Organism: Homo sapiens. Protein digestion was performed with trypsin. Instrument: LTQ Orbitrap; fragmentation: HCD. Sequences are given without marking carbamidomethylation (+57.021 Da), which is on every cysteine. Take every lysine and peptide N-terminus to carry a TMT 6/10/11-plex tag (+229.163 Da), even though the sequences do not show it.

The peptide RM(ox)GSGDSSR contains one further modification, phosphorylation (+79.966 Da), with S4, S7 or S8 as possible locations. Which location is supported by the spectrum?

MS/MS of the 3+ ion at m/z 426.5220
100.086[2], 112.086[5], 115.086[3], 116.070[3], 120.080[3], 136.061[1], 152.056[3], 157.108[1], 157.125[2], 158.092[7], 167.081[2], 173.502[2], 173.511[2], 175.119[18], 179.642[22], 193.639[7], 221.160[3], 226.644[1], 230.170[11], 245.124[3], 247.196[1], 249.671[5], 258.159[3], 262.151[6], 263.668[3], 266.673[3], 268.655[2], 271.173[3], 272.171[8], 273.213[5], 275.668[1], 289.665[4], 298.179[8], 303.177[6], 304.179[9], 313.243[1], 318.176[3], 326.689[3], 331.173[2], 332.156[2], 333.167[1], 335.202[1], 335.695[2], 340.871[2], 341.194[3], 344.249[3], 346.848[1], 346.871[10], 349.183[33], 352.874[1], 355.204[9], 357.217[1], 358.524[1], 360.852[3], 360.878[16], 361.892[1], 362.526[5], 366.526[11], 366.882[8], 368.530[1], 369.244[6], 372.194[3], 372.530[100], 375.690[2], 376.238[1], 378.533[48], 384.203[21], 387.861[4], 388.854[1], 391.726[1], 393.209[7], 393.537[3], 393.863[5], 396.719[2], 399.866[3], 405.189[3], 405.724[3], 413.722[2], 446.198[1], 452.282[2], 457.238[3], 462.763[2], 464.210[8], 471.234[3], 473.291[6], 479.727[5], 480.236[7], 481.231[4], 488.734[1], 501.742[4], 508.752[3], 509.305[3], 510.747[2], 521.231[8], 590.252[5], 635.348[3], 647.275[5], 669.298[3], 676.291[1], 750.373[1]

ion(s): y3 at 349.183, y4 at 464.210 and y5 at 521.231 | fits: S4 | does not fit: S7. Modification at S4 explains y3 at 349.183, y4 at 464.210 and y5 at 521.231; modification at S8 does not. S4 is the modified position, so the peptide reads RM(ox)GS(ph)GDSSR.

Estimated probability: 99%
Peak identities: 175.12: y1 | 262.15: y2 | 349.18: y3 | 464.21: y4 | 521.23: y5 | 193.64: b1^2 | 157.11: y1-H2O | 158.09: y1-NH3 | 245.12: y2-NH3 | 331.17: y3-H2O | 332.16: y3-NH3 | 446.20: y4-H2O | 590.25: y6-H3PO4 | 647.28: y7-H3PO4 | 393.86: precursor-H3PO4^3 | 405.19: precursor-CH4SO^3 | 112.09: immonium R-NH3 | 230.17: cleaved tag